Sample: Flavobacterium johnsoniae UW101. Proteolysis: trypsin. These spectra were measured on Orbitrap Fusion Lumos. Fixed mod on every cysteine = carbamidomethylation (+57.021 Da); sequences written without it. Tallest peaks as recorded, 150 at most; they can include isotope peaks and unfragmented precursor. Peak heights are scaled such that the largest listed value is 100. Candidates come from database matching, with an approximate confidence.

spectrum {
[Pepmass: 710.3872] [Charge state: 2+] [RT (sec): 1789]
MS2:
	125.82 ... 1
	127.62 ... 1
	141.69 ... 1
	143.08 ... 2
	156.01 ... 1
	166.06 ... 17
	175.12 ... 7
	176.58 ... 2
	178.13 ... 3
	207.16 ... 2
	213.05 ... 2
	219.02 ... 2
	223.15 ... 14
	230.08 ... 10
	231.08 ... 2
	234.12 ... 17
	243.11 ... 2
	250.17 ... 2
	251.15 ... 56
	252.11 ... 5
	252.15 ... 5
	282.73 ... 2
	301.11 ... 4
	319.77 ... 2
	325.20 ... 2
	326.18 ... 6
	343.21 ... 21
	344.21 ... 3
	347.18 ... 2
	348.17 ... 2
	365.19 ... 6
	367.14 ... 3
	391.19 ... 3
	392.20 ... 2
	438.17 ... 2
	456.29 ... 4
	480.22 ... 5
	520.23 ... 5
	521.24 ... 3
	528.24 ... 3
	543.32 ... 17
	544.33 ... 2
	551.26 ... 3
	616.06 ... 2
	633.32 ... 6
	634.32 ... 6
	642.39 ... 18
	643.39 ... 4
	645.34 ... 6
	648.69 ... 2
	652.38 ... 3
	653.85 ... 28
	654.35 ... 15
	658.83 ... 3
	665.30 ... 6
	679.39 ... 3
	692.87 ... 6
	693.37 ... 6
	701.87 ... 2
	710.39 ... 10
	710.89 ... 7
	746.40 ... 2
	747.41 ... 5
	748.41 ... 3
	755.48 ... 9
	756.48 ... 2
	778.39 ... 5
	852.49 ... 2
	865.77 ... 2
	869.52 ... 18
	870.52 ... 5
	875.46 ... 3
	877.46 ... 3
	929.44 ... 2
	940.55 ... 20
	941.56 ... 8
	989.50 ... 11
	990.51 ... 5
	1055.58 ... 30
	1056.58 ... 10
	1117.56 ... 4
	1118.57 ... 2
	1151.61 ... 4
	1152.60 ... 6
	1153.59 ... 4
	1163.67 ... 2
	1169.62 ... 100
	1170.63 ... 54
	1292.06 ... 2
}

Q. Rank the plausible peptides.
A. LHNDANIVSIPAR (very high)

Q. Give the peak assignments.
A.
ion	m/z
y1	175.12
a2	223.15
b2	251.15
HN internal	252.11
b2+i	252.15
y3-H2O	325.20
y3-NH3	326.18
y3	343.21
y3+i	344.21
b3-H2O	347.18
b3-NH3	348.17
b3	365.19
HND internal	367.14
HNDA internal	438.17
y4	456.29
b4	480.22
y5	543.32
y5+i	544.33
b5	551.26
y6	642.39
y6+i	643.39
y12-NH3²⁺	645.34
y12²⁺	653.85
y12²⁺+i	654.35
b6	665.30
p-NH3²⁺	701.87
p²⁺	710.39
p²⁺+i	710.89
y7	755.48
y7+i	756.48
b7	778.39
y8-NH3	852.49
y8	869.52
y8+i	870.52
b8	877.46
y9	940.55
y9+i	941.56
y10	1055.58
y10+i	1056.58
y11-H2O	1151.61
y11-NH3	1152.60
y11	1169.62
y11+i	1170.63
Probable co-eluting peptide: DNAQNQLLESER [z=2] - b2 230.08, b3 301.11, y3 391.19, y4 520.23, y5 633.32, y6 746.40